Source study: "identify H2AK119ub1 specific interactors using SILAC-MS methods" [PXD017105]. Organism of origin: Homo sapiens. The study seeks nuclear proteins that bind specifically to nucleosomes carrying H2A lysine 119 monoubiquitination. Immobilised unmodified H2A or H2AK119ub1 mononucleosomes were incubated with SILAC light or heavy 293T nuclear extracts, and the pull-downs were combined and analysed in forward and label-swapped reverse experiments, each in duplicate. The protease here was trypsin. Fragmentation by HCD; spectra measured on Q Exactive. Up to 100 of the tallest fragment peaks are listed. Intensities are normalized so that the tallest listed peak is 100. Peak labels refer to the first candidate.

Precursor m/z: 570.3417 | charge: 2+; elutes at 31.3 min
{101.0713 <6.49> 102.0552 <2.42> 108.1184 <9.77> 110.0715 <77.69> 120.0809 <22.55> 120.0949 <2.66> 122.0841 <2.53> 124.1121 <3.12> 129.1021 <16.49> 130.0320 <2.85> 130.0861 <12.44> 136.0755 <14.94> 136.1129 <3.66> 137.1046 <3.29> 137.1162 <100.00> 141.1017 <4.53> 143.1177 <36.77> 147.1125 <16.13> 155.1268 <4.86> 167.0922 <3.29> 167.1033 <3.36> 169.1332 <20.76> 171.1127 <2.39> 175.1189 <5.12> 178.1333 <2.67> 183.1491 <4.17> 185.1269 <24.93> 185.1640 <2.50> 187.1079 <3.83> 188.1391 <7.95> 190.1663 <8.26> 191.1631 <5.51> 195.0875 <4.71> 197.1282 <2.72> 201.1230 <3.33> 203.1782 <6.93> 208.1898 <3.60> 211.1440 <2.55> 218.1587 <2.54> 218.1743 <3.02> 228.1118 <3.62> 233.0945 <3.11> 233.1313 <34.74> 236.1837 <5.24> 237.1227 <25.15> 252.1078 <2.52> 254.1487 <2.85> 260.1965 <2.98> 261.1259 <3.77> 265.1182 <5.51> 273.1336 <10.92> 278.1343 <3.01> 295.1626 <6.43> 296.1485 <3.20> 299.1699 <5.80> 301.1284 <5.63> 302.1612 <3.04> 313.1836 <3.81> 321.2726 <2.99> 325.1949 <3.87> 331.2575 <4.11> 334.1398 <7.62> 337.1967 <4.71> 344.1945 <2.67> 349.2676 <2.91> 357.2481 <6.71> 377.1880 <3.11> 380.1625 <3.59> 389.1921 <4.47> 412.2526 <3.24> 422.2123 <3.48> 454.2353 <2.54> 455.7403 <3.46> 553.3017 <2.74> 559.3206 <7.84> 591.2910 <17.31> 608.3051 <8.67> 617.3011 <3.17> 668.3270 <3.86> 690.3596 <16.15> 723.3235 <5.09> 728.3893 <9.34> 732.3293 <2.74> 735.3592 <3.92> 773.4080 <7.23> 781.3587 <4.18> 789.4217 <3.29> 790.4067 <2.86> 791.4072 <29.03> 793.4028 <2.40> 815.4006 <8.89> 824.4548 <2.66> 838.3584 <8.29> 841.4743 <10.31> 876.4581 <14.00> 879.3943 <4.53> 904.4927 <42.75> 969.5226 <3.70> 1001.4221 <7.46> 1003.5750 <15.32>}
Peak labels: 185.1269 is y_1+, 313.1836 is y_2+, 412.2526 is y_3+, 559.3206 is y_4+, 690.3596 is y_5+, 791.4072 is y_6+, 904.4927 is y_7+, 236.1837 is b_2+, 349.2676 is b_3+, 218.1743 is b_2-H2O+, 331.2575 is b_3-H2O+, 208.1898 is a_2+, 321.2726 is a_3+, 380.1625 is int(TMF), 101.0713 is immonium Q, 120.0809 is immonium F
First choice: K[+8.0142]VITMFVQR[+10.0083]
Posterior probability: 99%
Alternative assignments: -
Modifications: a heavy SILAC label on K1 and a heavy SILAC label on R9
Intensity explained: 20%
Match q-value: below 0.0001
Taxon: Homo sapiens
Observed mass: 1138.669 Da